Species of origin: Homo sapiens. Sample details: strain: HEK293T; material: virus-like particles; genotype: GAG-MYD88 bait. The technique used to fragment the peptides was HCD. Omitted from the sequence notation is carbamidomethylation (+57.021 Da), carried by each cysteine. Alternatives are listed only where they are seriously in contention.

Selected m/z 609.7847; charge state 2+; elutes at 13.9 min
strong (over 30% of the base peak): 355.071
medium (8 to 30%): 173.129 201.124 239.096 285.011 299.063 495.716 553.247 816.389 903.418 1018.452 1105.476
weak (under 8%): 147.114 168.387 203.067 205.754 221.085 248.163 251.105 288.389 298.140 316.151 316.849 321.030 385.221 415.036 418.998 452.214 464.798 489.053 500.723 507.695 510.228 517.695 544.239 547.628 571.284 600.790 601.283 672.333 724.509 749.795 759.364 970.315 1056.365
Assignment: LSDSGSTGEHTK
Confidence in the match: confident, 99%
PTMs: none; Error: +2.0 ppm; Intensity explained: 46%; From protein: Amino acid transporter heavy chain SLC3A2 (SLC3A2, P08195); Location: 405-416; Species: Homo sapiens; Observed mass: 1217.555 Da; Residues whose order the peaks leave open: G8-E9
Explained peaks: 147.11 (y1) | 248.16 (y2) | 385.22 (y3) | 571.28 (y5) | 672.33 (y6) | 759.36 (y7) | 816.39 (y8) | 903.42 (y9) | 452.21 (y9 2+) | 1018.45 (y10) | 1105.48 (y11) | 553.25 (y11 2+) | 201.12 (b2) | 316.15 (b3) | 500.72 (y10-H2O 2+) | 544.24 (y11-H2O 2+) | 298.14 (b3-H2O) | 173.13 (a2) | 203.07 (internal-SD)